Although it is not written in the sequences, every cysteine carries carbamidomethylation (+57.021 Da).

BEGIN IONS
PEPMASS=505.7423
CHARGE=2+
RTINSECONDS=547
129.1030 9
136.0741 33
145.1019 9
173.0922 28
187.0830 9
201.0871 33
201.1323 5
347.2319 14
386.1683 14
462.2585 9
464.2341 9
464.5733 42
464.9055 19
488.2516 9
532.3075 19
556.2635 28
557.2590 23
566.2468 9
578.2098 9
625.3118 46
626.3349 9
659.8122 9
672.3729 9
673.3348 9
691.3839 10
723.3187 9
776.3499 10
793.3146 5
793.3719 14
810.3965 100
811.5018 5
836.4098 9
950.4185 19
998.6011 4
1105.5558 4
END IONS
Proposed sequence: AENAYDSIK (prob. 99%)
Modifications: none
Theoretical neutral mass: 1009.4716 Da
Mass error: -1.6 ppm
Explained intensity: 50%
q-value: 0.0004
Observed mass: 1009.470 Da
Order not shown by the fragments: A1-E2, N3-A4, S7-K9
Annotated peaks:
| m/z | ion |
|---|---|
| 129.1030 | y1-H2O+ |
| 136.0741 | Y immonium |
| 173.0922 | a2+ |
| 201.0871 | b2+ |
| 347.2319 | y3+ |
| 386.1683 | b4+ |
| 462.2585 | y4+ |
| 625.3118 | y5+ |
| 793.3719 | y7-NH3+ |
| 810.3965 | y7+ |

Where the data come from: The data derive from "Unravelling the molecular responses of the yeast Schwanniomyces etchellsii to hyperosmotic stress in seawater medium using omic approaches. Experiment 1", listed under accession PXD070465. Sample details: organism: Schwanniomyces etchellsii; strain: CECT 11406; material: yeast cells. Enzyme used for proteolysis: trypsin. Mass spectrometer: TripleTOF 6600+.